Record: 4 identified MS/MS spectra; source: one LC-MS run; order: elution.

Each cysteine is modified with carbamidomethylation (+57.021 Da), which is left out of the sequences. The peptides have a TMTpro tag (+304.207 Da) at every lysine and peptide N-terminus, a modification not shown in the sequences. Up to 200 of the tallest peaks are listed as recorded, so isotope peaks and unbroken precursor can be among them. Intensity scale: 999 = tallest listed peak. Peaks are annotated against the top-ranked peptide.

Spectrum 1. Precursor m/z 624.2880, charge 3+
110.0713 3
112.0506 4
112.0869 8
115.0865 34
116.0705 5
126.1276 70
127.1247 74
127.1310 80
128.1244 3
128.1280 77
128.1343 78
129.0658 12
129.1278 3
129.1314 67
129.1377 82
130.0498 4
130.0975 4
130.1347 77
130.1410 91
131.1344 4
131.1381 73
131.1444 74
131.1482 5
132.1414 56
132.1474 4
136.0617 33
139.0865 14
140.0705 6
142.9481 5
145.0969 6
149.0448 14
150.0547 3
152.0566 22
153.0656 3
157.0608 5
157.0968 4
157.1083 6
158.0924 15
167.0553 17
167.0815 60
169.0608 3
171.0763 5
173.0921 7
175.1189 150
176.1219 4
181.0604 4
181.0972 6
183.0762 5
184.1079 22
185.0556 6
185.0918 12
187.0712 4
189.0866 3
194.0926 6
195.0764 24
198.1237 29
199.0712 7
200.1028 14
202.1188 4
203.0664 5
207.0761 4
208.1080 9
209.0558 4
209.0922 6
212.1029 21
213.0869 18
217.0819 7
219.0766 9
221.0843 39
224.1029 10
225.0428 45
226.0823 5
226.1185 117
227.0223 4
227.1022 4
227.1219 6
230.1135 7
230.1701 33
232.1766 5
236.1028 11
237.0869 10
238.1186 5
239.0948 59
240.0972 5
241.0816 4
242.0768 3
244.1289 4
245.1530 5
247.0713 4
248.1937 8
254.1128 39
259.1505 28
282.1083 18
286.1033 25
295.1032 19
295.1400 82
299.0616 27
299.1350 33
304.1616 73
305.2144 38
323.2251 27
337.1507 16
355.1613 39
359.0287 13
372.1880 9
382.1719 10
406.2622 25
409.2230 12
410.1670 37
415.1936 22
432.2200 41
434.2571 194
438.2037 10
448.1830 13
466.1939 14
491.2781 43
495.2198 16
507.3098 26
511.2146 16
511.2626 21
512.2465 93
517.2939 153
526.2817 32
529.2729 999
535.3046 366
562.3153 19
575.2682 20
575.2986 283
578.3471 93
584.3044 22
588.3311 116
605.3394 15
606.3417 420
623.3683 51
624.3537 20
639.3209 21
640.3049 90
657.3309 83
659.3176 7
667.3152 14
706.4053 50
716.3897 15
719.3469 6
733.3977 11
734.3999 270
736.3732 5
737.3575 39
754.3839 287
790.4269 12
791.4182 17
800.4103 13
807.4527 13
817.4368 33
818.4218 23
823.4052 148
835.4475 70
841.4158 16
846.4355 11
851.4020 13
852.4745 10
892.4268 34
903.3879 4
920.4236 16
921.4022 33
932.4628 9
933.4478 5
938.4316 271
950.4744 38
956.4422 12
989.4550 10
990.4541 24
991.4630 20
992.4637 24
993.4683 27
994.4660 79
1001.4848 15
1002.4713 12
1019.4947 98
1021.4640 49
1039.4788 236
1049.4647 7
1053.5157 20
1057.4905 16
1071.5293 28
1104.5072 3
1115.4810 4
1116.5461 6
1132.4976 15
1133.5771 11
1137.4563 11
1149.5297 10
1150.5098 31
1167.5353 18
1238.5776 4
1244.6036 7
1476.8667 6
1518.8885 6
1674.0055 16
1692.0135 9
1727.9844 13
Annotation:
| m/z | ion |
|---|---|
| 112.0869 | Imm-R-NH3 |
| 126.1276 | reporter |
| 127.1247 | reporter |
| 127.1310 | reporter |
| 128.1244 | reporter |
| 128.1280 | reporter |
| 128.1343 | reporter |
| 129.1278 | reporter |
| 129.1314 | reporter |
| 129.1377 | reporter |
| 130.1347 | reporter |
| 130.1410 | reporter |
| 131.1344 | reporter |
| 131.1381 | reporter |
| 131.1444 | reporter |
| 131.1482 | reporter |
| 132.1414 | reporter |
| 132.1474 | reporter |
| 145.0969 | int TA-CO |
| 157.1083 | y1-H2O |
| 158.0924 | y1-NH3 |
| 173.0921 | int TA |
| 175.1189 | y1 |
| 176.1219 | y1 isotope |
| 189.0866 | int TD-CO |
| 198.1237 | int PQ-CO |
| 199.0712 | int TD-H2O |
| 200.1028 | int AQ |
| 202.1188 | int QT-CO |
| 212.1029 | int QT-H2O |
| 217.0819 | int TD |
| 226.1185 | int PQ |
| 227.1219 | int PQ isotope |
| 230.1135 | int QT |
| 304.1616 | y2 |
| 305.2144 | whole tag |
| 337.1507 | int PQE-H2O |
| 355.1613 | int PQE |
| 406.2622 | a1 |
| 415.1936 | y3-NH3 |
| 432.2200 | y3 |
| 434.2571 | b1 |
| 507.3098 | a2 |
| 511.2626 | y4-H2O |
| 512.2465 | y4-NH3 |
| 517.2939 | b2-H2O |
| 529.2729 | y4 |
| 535.3046 | b2 |
| 578.3471 | a3 |
| 588.3311 | b3-H2O |
| 606.3417 | b3 |
| 639.3209 | y5-H2O |
| 640.3049 | y5-NH3 |
| 657.3309 | y5 |
| 706.4053 | a4 |
| 716.3897 | b4-H2O |
| 734.3999 | b4 |
| 736.3732 | y6-H2O |
| 737.3575 | y6-NH3 |
| 754.3839 | y6 |
| 807.4527 | a5 |
| 817.4368 | b5-H2O |
| 818.4218 | b5-NH3 |
| 823.4052 | y7-H3PO4 |
| 835.4475 | b5 |
| 932.4628 | b6-H2O |
| 933.4478 | b6-NH3 |
| 938.4316 | y8-H3PO4 |
| 950.4744 | b6 |
| 1019.4947 | b7-H3PO4 |
| 1039.4788 | y9-H3PO4 |
| 1116.5461 | b8-H3PO4 |
| 1137.4563 | y9 |
| 1167.5353 | y10-H3PO4 |
| 1238.5776 | y11-H3PO4 |
| 1244.6036 | b9-H3PO4 |
Peptide call: ETAQTDS[+79.9663]PQPQER
Est. probability: 0.99
Next best: -

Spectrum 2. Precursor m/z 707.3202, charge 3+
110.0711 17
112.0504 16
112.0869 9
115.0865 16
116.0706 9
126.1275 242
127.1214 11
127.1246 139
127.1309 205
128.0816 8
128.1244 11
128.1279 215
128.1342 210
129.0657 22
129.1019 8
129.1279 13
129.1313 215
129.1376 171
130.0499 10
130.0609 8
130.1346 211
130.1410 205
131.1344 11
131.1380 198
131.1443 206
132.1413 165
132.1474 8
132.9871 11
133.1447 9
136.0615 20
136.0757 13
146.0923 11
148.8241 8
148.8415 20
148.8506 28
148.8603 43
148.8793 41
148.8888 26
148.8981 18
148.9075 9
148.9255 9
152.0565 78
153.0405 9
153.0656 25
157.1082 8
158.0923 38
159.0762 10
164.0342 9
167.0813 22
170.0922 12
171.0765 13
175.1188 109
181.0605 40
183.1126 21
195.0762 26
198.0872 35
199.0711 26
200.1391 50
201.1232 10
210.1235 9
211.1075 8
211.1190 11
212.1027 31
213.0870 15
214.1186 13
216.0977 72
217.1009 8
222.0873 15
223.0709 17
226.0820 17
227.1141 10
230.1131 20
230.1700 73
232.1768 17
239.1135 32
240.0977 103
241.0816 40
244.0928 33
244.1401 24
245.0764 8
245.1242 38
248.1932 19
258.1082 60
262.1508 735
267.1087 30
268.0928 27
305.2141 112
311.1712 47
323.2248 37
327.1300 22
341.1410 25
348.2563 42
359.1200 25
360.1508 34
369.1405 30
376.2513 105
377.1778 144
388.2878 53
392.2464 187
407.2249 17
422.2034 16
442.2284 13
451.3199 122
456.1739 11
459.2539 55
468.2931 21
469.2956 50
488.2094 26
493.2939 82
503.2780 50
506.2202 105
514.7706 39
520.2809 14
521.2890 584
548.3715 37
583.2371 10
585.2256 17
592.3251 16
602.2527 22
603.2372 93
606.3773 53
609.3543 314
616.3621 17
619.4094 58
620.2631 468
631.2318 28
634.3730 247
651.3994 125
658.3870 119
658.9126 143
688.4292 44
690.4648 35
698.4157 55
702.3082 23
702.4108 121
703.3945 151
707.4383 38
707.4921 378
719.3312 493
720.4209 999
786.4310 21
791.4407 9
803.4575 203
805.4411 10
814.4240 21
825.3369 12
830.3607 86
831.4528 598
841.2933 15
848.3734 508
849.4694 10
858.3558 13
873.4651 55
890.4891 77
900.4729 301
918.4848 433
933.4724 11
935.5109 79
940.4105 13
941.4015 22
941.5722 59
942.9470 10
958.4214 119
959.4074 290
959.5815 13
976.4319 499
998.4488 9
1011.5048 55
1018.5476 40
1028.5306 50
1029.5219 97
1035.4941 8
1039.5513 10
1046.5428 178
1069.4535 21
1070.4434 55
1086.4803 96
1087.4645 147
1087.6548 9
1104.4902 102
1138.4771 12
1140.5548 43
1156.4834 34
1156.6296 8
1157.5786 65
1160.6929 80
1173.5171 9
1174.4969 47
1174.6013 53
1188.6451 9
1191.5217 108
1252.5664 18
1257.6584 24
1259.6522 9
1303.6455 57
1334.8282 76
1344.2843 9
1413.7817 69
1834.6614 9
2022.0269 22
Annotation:
| m/z | ion |
|---|---|
| 112.0869 | Imm-R-NH3 |
| 126.1275 | reporter |
| 127.1214 | reporter |
| 127.1246 | reporter |
| 127.1309 | reporter |
| 128.1244 | reporter |
| 128.1279 | reporter |
| 128.1342 | reporter |
| 129.1279 | reporter |
| 129.1313 | reporter |
| 129.1376 | reporter |
| 130.1346 | reporter |
| 130.1410 | reporter |
| 131.1344 | reporter |
| 131.1380 | reporter |
| 131.1443 | reporter |
| 132.1413 | reporter |
| 132.1474 | reporter |
| 133.1447 | reporter |
| 157.1082 | y1-H2O |
| 158.0923 | y1-NH3 |
| 175.1188 | y1 |
| 198.0872 | int QS-H2O |
| 214.1186 | int VN |
| 216.0977 | int QS |
| 217.1009 | int QS isotope |
| 226.0820 | int NE-H2O |
| 230.1131 | int QE-CO |
| 240.0977 | int QE-H2O |
| 244.0928 | int NE |
| 244.1401 | y2-H2O |
| 245.0764 | int ED |
| 245.1242 | y2-NH3 |
| 258.1082 | int QE |
| 262.1508 | y2 |
| 305.2141 | whole tag |
| 359.1200 | int NED |
| 360.1508 | y3-NH3 |
| 377.1778 | y3 |
| 392.2464 | b1 |
| 488.2094 | y4-H2O |
| 493.2939 | a2 |
| 503.2780 | b2-H2O |
| 506.2202 | y4 |
| 521.2890 | b2 |
| 602.2527 | y5-H2O |
| 603.2372 | y5-NH3 |
| 606.3773 | a3 |
| 616.3621 | b3-H2O |
| 620.2631 | y5 |
| 634.3730 | b3 |
| 702.3082 | y6-NH3 |
| 703.3945 | b4-H3PO4 |
| 719.3312 | y6 |
| 830.3607 | y7-H2O |
| 831.4528 | b5-H3PO4 |
| 848.3734 | y7 |
| 918.4848 | b6-H3PO4 |
| 958.4214 | y8-H2O |
| 959.4074 | y8-NH3 |
| 976.4319 | y8 |
| 998.4488 | b6-H2O |
| 1046.5428 | b7-H3PO4 |
| 1086.4803 | y9-H2O |
| 1087.4645 | y9-NH3 |
| 1104.4902 | y9 |
| 1173.5171 | y10-H2O |
| 1174.4969 | y10-NH3 |
| 1174.6013 | b8-H3PO4 |
| 1191.5217 | y10 |
| 1303.6455 | b9-H3PO4 |
Peptide call: SELS[+79.9663]QSQQEVNEDSR
Est. probability: 0.99
Next best: -

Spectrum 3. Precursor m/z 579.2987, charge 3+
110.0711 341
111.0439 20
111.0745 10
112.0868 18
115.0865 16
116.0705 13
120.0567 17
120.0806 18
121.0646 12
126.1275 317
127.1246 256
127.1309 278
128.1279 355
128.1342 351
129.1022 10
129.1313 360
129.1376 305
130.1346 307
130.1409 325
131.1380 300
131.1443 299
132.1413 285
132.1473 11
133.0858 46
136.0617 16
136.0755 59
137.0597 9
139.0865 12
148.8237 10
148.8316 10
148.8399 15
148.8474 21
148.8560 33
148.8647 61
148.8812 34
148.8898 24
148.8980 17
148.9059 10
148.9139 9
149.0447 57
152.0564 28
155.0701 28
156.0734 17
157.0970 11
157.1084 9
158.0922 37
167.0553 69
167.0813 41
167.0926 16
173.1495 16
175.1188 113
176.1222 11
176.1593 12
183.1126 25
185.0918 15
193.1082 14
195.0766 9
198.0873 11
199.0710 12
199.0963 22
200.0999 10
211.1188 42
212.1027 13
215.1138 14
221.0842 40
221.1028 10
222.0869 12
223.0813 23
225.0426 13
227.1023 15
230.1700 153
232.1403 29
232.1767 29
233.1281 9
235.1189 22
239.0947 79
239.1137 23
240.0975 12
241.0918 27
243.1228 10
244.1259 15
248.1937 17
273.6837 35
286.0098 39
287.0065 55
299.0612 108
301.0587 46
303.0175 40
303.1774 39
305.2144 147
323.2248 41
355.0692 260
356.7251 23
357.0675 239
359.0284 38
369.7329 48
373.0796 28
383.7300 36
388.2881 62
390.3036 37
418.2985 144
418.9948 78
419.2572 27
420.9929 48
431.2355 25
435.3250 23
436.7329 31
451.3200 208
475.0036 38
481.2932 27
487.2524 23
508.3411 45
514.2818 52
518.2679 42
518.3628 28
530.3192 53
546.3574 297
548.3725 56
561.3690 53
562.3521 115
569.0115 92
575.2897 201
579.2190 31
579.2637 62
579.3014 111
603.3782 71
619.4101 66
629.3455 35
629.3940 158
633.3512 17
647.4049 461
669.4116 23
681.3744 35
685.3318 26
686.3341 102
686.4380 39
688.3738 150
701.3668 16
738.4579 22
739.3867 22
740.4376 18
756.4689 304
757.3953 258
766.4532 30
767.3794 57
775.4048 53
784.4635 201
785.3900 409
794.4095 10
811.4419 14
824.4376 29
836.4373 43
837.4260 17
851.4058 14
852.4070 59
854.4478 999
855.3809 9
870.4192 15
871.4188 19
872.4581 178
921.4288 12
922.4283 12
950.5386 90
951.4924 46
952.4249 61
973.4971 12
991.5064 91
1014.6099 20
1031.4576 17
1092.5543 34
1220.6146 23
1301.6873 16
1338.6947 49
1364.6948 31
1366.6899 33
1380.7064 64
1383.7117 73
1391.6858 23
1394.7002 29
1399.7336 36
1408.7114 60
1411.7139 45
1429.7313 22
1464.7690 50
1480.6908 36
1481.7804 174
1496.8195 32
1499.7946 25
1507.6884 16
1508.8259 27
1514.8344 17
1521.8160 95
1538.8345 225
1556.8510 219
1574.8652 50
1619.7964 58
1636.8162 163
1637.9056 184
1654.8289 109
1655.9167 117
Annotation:
| m/z | ion |
|---|---|
| 110.0711 | Imm-H |
| 111.0745 | Imm-H isotope |
| 112.0868 | Imm-R-NH3 |
| 126.1275 | reporter |
| 127.1246 | reporter |
| 127.1309 | reporter |
| 128.1279 | reporter |
| 128.1342 | reporter |
| 129.1313 | reporter |
| 129.1376 | reporter |
| 130.1346 | reporter |
| 130.1409 | reporter |
| 131.1380 | reporter |
| 131.1443 | reporter |
| 132.1413 | reporter |
| 132.1473 | reporter |
| 157.1084 | y1-H2O |
| 158.0922 | y1-NH3 |
| 175.1188 | y1 |
| 176.1222 | y1 isotope |
| 215.1138 | y2-NH3 |
| 232.1403 | y2 |
| 303.1774 | y3 |
| 305.2144 | whole tag |
| 383.7300 | b4-H2O++ |
| 390.3036 | a1 |
| 418.2985 | b1 |
| 431.2355 | y4 |
| 518.2679 | y5 |
| 518.3628 | a2 |
| 546.3574 | b2 |
| 575.2897 | y6 |
| 579.3014 | precursor+++ |
| 619.4101 | a3 |
| 629.3940 | b3-H2O |
| 647.4049 | b3 |
| 688.3738 | y7 |
| 756.4689 | a4 |
| 757.3953 | y8-H3PO4 |
| 766.4532 | b4-H2O |
| 784.4635 | b4 |
| 854.4478 | y9-H3PO4 |
| 950.5386 | b6-H3PO4 |
| 952.4249 | y9 |
| 991.5064 | y10-H3PO4 |
| 1092.5543 | y11-H3PO4 |
| 1220.6146 | y12-H3PO4 |
Peptide call: LQTHPS[+79.9663]LGSQAGR
Est. probability: 0.99
Next best: -

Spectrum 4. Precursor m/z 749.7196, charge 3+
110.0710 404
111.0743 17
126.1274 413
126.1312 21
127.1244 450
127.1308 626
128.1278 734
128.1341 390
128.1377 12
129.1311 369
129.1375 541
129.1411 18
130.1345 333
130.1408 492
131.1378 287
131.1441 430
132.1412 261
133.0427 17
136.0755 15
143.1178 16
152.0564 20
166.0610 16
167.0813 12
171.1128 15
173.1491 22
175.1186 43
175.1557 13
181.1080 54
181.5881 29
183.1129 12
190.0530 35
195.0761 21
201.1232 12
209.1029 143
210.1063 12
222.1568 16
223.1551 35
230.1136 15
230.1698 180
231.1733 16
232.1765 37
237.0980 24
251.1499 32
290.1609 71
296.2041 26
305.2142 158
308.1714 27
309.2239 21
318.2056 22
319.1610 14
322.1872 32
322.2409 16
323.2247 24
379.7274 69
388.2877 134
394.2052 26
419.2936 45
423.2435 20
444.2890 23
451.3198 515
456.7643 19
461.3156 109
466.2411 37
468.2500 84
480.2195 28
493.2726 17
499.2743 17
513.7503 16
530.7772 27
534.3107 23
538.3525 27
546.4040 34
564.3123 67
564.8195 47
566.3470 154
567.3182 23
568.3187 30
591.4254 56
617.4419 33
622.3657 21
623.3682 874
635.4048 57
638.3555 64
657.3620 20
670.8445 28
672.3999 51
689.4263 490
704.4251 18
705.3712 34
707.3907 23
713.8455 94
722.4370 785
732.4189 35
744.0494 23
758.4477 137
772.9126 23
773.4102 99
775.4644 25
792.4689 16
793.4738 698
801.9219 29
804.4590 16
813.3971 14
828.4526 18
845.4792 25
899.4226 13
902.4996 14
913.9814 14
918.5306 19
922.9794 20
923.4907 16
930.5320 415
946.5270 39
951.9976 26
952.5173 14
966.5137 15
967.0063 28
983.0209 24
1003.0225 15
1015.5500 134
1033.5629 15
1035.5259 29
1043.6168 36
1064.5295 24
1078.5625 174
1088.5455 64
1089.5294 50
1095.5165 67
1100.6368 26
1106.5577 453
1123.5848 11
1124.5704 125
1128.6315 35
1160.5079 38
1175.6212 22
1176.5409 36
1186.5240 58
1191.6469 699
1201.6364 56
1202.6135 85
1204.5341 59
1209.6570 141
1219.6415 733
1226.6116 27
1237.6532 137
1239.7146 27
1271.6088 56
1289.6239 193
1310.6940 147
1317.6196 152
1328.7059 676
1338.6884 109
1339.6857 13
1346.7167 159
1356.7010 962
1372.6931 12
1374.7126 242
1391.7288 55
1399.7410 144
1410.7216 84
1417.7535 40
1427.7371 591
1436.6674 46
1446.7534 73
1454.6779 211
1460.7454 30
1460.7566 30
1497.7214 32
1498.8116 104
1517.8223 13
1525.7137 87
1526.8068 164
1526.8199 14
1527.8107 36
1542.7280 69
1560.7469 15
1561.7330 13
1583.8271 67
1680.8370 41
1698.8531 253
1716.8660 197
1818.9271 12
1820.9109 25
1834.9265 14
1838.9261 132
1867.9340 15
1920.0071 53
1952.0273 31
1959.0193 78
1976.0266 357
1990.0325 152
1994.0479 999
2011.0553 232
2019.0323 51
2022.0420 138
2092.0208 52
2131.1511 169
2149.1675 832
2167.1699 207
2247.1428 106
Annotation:
| m/z | ion |
|---|---|
| 110.0710 | Imm-H |
| 111.0743 | Imm-H isotope |
| 126.1274 | reporter |
| 126.1312 | reporter |
| 127.1244 | reporter |
| 127.1308 | reporter |
| 128.1278 | reporter |
| 128.1341 | reporter |
| 128.1377 | reporter |
| 129.1311 | reporter |
| 129.1375 | reporter |
| 129.1411 | reporter |
| 130.1345 | reporter |
| 130.1408 | reporter |
| 131.1378 | reporter |
| 131.1441 | reporter |
| 132.1412 | reporter |
| 133.0427 | Imm-C(cam) |
| 143.1178 | int AV-CO |
| 171.1128 | int AV |
| 181.1080 | int HA-CO |
| 209.1029 | int HA |
| 210.1063 | int HA isotope |
| 223.1551 | int LH-CO |
| 251.1499 | int LH |
| 305.2142 | whole tag |
| 308.1714 | int HAV |
| 322.1872 | int LHA |
| 379.7274 | b4-H3PO4++ |
| 423.2435 | b5-H3PO4++ |
| 451.3198 | y1 |
| 456.7643 | y6-H2O++ |
| 461.3156 | b1 |
| 513.7503 | b6-H2O++ |
| 546.4040 | a2 |
| 566.3470 | y2 |
| 623.3682 | y3 |
| 672.3999 | b3-NH3 |
| 689.4263 | b3 |
| 704.4251 | y4-H2O |
| 722.4370 | y4 |
| 744.0494 | precursor-NH3+++ |
| 758.4477 | b4-H3PO4 |
| 775.4644 | y5-H2O |
| 793.4738 | y5 |
| 845.4792 | b5-H3PO4 |
| 930.5320 | y6 |
| 946.5270 | b6-H3PO4 |
| 1043.6168 | y7 |
| 1106.5577 | b7-H3PO4 |
| 1176.5409 | a7 |
| 1186.5240 | b7-H2O |
| 1204.5341 | b7 |
| 1219.6415 | b8-H3PO4 |
| 1289.6239 | a8 |
| 1317.6196 | b8 |
| 1356.7010 | b9-H3PO4 |
| 1374.7126 | y10-NH3 |
| 1391.7288 | y10 |
| 1427.7371 | b10-H3PO4 |
| 1436.6674 | b9-H2O |
| 1454.6779 | b9 |
| 1460.7566 | y11-H3PO4 |
| 1497.7214 | a10 |
| 1525.7137 | b10 |
| 1526.8068 | b11-H3PO4 |
| 1527.8107 | b11-H3PO4 isotope |
| 1583.8271 | b12-H3PO4 |
| 1698.8531 | b13-H3PO4 |
| 2247.1428 | precursor |
Peptide call: RLDS[+79.9663]STCLHAVGDK
Est. probability: 0.98
Next best: -

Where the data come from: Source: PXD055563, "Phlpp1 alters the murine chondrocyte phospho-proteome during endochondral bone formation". Sample from Mus musculus. Conditions of this sample: material: chondrocytes; extract: phosphopeptide enriched (Fe-NTA); fraction: 10. Peptides were generated by digestion with trypsin. The instrument used was Orbitrap Fusion Lumos.